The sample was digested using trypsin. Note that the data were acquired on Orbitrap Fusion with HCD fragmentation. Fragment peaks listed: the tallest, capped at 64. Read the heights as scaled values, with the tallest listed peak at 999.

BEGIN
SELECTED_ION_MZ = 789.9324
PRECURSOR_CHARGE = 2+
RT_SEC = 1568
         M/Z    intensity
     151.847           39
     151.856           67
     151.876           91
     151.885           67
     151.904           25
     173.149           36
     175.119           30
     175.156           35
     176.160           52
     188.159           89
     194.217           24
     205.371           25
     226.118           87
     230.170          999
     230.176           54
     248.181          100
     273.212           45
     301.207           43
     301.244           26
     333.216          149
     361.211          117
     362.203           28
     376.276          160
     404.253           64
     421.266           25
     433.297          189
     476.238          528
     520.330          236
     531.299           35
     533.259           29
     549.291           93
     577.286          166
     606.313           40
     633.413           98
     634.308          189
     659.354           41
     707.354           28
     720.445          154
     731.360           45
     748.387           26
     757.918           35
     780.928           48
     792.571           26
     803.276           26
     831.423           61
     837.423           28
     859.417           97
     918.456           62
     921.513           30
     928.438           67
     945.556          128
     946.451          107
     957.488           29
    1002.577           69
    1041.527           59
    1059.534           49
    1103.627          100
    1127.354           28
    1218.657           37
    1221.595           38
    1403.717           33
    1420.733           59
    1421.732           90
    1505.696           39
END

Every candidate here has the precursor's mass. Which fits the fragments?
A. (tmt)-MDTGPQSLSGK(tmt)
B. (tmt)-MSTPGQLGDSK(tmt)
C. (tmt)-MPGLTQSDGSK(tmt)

The answer is A. b and y ions with a match: 17 for A, 5 for B and 5 for C.

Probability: 0.99
Peak labels:
mz,ion
230.17,whole tag
476.24,b(2)
520.33,y(3)
634.31,b(4)
433.30,y(2)
577.29,b(3)
376.28,y(1)
720.45,y(5)
333.22,a(1)
945.56,y(7)
361.21,b(1)
946.45,b(7)
1103.63,y(9)
633.41,y(4)
859.42,b(6)
549.29,a(3)
226.12,internal PQ
1002.58,y(8)
928.44,b(7)-H2O
918.46,a(7)
831.42,a(6)
1041.53,b(8)-H2O
1059.53,b(8)
780.93,parent-H2O++
731.36,b(5)
606.31,a(4)
1218.66,y(10)